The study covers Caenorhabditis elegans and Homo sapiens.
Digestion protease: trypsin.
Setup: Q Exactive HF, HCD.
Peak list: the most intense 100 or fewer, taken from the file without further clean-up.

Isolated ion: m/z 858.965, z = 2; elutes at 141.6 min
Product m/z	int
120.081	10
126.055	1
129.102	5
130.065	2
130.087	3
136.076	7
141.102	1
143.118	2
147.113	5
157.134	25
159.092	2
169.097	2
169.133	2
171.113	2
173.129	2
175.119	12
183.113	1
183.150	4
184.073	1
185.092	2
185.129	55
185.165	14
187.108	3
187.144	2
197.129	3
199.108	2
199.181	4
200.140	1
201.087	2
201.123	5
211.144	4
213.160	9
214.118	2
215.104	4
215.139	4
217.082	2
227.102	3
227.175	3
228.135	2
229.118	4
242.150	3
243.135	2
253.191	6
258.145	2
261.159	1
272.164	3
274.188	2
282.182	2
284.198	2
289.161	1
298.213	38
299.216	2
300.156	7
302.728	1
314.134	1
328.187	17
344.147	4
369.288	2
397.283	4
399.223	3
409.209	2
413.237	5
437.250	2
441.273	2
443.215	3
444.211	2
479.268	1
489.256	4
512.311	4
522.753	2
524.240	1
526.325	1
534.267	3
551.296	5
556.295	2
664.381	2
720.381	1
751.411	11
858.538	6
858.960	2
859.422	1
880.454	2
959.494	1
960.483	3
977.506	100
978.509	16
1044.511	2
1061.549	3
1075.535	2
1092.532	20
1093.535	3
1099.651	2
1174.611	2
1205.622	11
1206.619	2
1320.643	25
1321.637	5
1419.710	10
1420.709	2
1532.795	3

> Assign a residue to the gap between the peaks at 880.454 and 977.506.
The spacing comes out at 97.052. That corresponds to proline (P), residue mass 97.053.

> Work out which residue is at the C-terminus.
Arginine [R].

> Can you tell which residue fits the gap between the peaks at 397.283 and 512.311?
The interval measures 115.028 and matches aspartate (D), residue mass 115.027.

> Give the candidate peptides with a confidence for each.
AILVDLDPESINYVR
Confidence in the match: 0.99
Next best: none

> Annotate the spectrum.
y1	175.119
y2	274.188
y3	437.250
y4	551.296
y5	664.381
y6	751.411
y7	880.454
y8	977.506
y8^2	489.256
y9	1092.532
y10	1205.622
y11	1320.643
y12	1419.710
y13	1532.795
b2	185.129
b3	298.213
b4	397.283
b5	512.311
y4-17	534.267
y8-18	959.494
y8-17	960.483
a2	157.134
a4	369.288
parent^2	858.960
int(SI-28)	173.129
int(SI-18)	183.113
int(LV-28)	185.165
int(VD-28)	187.108
int(PE-28)	199.108
int(IL-28)	199.181
int(IN-28)	200.140
int(SI)	201.123
int(LV)	213.160
int(VD)	215.104
int(ES)	217.082
int(PE)	227.102
int(IL)	227.175
int(IN)	228.135
int(DL)	229.118
int(PES)	314.134
int(LVD)	328.187
int(DLD)	344.147
int(ILVD)	441.273
int(VDLD)	443.215
int(ESIN)	444.211
Imm-Y	136.076
b3 iso1	299.216
y8 iso1	978.509
y9 iso1	1093.535
y10 iso1	1206.619
y11 iso1	1321.637
y12 iso1	1420.709